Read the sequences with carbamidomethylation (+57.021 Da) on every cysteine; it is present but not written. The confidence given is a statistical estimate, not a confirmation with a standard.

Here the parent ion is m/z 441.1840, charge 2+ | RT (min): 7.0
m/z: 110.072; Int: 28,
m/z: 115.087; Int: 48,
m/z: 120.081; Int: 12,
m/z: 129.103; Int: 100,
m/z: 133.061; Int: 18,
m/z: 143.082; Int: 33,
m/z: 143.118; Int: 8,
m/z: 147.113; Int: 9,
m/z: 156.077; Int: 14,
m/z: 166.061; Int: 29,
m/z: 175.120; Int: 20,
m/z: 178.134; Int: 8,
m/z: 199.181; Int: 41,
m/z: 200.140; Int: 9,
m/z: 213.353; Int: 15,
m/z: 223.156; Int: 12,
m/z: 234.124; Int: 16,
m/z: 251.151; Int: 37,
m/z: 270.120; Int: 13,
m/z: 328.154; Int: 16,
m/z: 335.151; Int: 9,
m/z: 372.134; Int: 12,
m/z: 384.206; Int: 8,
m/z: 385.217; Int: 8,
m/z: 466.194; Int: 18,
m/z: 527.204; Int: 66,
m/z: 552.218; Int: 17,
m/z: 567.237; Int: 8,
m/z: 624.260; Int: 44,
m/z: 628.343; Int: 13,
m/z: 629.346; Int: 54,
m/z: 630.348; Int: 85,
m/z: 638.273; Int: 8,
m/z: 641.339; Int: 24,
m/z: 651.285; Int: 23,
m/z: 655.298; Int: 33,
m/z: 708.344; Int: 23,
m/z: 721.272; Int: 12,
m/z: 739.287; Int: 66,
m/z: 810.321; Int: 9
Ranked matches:
- AADGTMCR	99%
Mods: only the fixed ones
Formula: C32H56N12O13S2
Mass error: +0.4 ppm
Neutral mass: 880.353 Da
Order taken from the database: none
Interpreted peaks: 739.287 -> y6; 115.087 -> a2; 624.260 -> y5; 143.082 -> b2; 175.120 -> y1; 466.194 -> y3; 721.272 -> y6-18; 335.151 -> y2; 810.321 -> y7; 567.237 -> y4

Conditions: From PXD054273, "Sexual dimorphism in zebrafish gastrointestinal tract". The material is from Danio rerio. Sample details: material: gastrointestinal tract. enzyme=trypsin. Instrument and fragmentation method: Q Exactive HF, HCD.